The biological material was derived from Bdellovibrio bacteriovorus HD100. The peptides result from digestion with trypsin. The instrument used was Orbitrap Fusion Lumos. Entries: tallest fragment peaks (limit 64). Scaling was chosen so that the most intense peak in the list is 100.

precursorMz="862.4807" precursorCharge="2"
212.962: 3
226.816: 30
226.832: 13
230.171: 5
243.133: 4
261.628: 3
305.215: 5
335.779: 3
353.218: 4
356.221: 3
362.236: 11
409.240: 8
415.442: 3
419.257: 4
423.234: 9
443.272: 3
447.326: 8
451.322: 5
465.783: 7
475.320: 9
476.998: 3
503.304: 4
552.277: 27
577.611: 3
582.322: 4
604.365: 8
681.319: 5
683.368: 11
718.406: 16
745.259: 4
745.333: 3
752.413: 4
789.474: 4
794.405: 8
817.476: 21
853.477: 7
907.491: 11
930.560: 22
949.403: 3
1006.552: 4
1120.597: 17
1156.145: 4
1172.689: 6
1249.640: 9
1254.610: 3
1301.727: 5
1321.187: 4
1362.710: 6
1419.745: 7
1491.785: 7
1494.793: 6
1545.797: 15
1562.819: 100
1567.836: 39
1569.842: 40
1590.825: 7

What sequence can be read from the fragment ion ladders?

Precursor m/z 862.4807 at 2+ works out to 1722.947 Da neutral mass.

The y-ion series, read from the C-terminus, with a start of 19.018 (water plus a proton):
y 423.234: +404.216 = residues left unassigned
y 552.277: +129.043 = E
y 681.319: +129.042 = E
y 794.405: +113.086 = L/I
y 907.491: +113.086 = L/I
y 1006.552: +99.061 = V
y 1120.597: +114.045 = N
y 1249.640: +129.043 = E
y 1362.710: +113.070 = L/I
Gap between the last y ion and the whole peptide (MH+): 361.24 = G with the terminal +304.21

From the N-terminus, the b series, with one proton (1.007) as its origin:
b1 362.236: +361.229 = G with the terminal +304.21
b2 475.320: +113.084 = L/I
b3 604.365: +129.045 = E
b4 718.406: +114.041 = N
b5 817.476: +99.070 = V
b6 930.560: +113.084 = L/I
b8 1172.689: +242.129 = a gap that fits E + L/I (order open)
b9 1301.727: +129.038 = E
Remainder from the last b ion to MH+ minus water: 404.22 = residues left unassigned

Result: [TMTpro]-GLENVLLEE[404.216], incomplete where a mass is shown. I and L are not distinguished.

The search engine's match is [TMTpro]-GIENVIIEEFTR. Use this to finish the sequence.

- FTR: calculated 404.217, observed 404.216
Its calculated mass is 1722.948 Da, and the precursor gives 1722.947.

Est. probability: 0.99
Assignments: 305.22 -> tag ion | 362.24 -> b1 | 423.23 -> y3 | 447.33 -> a2 | 475.32 -> b2 | 552.28 -> y4 | 604.37 -> b3 | 681.32 -> y5 | 718.41 -> b4 | 789.47 -> a5 | 794.41 -> y6 | 817.48 -> b5 | 853.48 -> p-18(2+) | 907.49 -> y7 | 930.56 -> b6 | 1006.55 -> y8 | 1120.60 -> y9 | 1172.69 -> b8 | 1249.64 -> y10 | 1301.73 -> b9 | 1362.71 -> y11